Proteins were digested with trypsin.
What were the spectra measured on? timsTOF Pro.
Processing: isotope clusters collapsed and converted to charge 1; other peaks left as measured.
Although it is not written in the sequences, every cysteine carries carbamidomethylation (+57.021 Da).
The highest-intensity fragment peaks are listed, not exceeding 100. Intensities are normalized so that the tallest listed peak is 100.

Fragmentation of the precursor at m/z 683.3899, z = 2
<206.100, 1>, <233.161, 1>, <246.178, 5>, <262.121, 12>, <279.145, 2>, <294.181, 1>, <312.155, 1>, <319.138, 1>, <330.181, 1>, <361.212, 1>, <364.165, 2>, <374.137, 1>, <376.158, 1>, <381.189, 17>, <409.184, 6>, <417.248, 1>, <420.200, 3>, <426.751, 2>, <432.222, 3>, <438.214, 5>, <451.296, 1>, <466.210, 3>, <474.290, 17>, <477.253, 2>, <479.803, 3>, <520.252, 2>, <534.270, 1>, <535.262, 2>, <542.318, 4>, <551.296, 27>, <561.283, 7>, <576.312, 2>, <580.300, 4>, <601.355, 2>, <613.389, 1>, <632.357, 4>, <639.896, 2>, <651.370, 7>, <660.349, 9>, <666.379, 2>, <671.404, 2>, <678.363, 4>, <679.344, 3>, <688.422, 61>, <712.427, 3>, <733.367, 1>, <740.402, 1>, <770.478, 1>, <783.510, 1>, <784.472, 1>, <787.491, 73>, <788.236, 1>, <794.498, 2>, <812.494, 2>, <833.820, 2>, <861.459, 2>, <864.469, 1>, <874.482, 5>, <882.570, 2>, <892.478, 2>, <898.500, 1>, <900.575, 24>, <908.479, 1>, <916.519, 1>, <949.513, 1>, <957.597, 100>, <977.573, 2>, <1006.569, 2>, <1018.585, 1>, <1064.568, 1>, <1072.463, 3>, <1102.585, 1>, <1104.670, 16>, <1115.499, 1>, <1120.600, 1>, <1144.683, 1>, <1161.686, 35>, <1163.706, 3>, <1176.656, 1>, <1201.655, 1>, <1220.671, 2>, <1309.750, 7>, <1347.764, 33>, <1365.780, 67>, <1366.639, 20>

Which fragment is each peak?
ion	m/z
y2	246.178
b3	262.121
y3	361.212
a4	381.189
b4	409.184
internal FGLV	417.248
a5	438.214
b5	466.210
y4	474.290
internal VK[hydroxyisobutyryl]LD	542.318
b6-H2O	561.283
b7-H2O	660.349
y5-NH3	671.404
b7	678.363
y5	688.422
y6-NH3	770.478
y6	787.491
b8-H2O	874.482
y7-H2O	882.570
b8	892.478
y7	900.575
y8	957.597
b10-H2O	1102.585
y9	1104.670
b10	1120.600
y10-NH3	1144.683
y10	1161.686
b11-H2O	1201.655
prec	1365.780

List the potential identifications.
GFGFGLVK[hydroxyisobutyryl]LDVK
ID confidence: fairly confident

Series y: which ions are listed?
y2, y3, y4, y5, y6, y7, y8, y9 and y10.